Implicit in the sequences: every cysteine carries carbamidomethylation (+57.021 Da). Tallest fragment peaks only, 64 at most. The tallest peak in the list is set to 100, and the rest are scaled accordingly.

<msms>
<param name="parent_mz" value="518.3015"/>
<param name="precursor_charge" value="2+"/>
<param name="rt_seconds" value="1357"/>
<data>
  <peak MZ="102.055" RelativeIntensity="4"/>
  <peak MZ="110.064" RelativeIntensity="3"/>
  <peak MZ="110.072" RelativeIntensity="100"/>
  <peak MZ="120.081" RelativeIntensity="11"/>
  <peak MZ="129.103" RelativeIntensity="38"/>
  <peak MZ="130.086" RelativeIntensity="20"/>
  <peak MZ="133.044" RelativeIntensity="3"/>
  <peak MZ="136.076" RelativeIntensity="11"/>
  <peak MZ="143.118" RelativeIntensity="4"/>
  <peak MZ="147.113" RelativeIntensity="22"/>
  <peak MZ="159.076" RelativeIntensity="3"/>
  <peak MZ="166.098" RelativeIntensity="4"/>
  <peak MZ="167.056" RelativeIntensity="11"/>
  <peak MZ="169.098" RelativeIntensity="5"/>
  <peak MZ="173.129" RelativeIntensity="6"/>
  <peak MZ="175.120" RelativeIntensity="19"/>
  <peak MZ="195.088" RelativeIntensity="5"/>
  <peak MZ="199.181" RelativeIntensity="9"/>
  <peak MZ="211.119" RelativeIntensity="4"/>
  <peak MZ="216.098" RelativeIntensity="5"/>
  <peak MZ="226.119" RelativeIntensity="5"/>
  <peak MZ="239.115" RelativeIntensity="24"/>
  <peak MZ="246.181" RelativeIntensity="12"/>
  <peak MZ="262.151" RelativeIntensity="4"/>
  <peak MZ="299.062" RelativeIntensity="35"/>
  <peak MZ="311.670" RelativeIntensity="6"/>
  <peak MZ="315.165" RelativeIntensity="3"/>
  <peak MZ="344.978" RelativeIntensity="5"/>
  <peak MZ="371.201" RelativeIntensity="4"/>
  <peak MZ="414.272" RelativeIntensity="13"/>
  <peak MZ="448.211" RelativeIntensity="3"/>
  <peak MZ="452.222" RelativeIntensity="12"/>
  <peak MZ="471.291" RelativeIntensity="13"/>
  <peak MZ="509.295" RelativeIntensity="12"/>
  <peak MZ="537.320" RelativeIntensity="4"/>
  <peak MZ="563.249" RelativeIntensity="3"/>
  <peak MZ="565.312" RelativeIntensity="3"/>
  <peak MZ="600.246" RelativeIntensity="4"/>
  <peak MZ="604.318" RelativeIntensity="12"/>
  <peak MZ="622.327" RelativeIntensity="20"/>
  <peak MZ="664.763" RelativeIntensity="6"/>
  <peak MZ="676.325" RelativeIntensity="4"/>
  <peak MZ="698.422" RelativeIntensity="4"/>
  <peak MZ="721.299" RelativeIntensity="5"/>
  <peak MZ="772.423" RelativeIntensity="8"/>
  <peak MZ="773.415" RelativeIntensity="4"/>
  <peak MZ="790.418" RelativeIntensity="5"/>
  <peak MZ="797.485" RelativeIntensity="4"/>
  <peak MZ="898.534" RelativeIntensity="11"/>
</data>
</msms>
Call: HTVNIGPAVK
Reliability: 0.99
Other candidates: -
Modifications: none; Elemental formula: C46H78N14O13; Matched intensity: 67%; Bonds covered: 8 of 9; Neutral mass: 1034.588 Da
Fragment annotation: 147.113 = y1, 246.181 = y2, 414.272 = y4, 471.291 = y5, 698.422 = y7, 797.485 = y8, 898.534 = y9, 239.115 = b2, 452.222 = b4, 565.312 = b5, 622.327 = b6, 311.670 = b6^2, 790.418 = b8, 129.103 = y1-18, 130.086 = y1-17, 604.318 = b6-18, 772.423 = b8-18, 211.119 = a2, 509.295 = precursor-18^2, 169.098 = PA internal, 226.119 = GPA internal, 315.165 = TVN internal, 110.072 = immonium H

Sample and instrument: The peptides result from digestion with trypsin. MS instrument: Q Exactive HF | fragmentation: HCD.